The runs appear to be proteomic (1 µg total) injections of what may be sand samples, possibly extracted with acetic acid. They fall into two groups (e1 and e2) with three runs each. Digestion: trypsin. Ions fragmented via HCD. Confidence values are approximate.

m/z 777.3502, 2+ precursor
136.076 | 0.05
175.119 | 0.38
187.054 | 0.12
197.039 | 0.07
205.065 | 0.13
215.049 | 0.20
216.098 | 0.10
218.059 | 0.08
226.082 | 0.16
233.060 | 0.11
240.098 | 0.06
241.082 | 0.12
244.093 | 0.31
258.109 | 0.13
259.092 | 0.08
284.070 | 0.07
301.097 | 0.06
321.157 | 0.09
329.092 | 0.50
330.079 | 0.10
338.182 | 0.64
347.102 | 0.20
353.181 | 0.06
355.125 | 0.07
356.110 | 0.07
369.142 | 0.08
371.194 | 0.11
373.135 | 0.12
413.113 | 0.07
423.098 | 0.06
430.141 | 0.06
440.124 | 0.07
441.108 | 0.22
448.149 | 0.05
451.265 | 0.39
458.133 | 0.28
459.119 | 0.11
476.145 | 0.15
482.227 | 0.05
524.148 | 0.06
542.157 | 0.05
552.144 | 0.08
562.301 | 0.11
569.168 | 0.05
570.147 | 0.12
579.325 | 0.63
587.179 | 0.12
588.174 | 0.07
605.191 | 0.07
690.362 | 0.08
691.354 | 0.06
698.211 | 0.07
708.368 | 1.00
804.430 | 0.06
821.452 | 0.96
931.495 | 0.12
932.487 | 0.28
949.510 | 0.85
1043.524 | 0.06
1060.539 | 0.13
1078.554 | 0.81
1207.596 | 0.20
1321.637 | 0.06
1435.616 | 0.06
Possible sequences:
* ECNEEQLEQIYR	firm
Mods: none
Calculated monoisotopic mass: 1552.6828 Da
Precursor error: +2.0 ppm
Intensity explained: 86%
Neutral mass: 1552.686 Da
Peak annotations: y5 (708.368); y6 (821.452); y7 (949.510); y8 (1078.554); y2 (338.182); y4 (579.325); b3-H2O (329.092); y3 (451.265); y1 (175.119); internal NE (244.093); b4-H2O (458.133); y7-NH3 (932.487); b3 (347.102); b2-H2O (215.049); y9 (1207.596); internal NE-H2O (226.082); b4 (476.145); internal EQ (258.109); y8-H2O (1060.539); a2 (205.065); internal EE-H2O (241.082); internal NEE (373.135); b5-H2O (587.179); y7-H2O (931.495); b2 (233.060); b4-NH3 (459.119); internal EQL (371.194); y4-NH3 (562.301); internal NE-CO (216.098); b3-NH3 (330.079); y2-NH3 (321.157); y5-H2O (690.362); internal CN (218.059); internal EE (259.092); internal NEE-H2O (355.125); b5 (605.191); y10 (1321.637); internal EQ-H2O (240.098); y6-NH3 (804.430); internal EQL-H2O (353.181); imm Y (136.076); a4 (448.149)